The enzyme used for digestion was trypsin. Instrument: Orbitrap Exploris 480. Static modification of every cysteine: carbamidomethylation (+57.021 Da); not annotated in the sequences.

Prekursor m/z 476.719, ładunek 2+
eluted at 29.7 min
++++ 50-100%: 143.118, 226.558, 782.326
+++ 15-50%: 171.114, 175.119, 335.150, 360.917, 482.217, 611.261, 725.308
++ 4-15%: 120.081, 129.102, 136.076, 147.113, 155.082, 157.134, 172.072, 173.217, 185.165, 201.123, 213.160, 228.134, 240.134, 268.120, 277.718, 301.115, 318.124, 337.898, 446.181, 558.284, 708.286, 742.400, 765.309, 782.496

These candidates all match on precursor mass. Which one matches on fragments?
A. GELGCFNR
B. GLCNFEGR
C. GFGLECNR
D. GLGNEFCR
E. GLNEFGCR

D, GLGNEFCR. Ion types: b and y; matched: 1 for A, 3 for B, 1 for C, 8 for D and 4 for E.

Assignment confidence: 99%
Peak assignments:
a2	143.118
y6	782.326
y1	175.119
y3	482.217
b2	171.114
y4	611.261
y2	335.150
y5	725.308
immonium F	120.081
y2-NH3	318.124
b3	228.134
int(GN)	172.072
int(GNE)	301.115
y5-NH3	708.286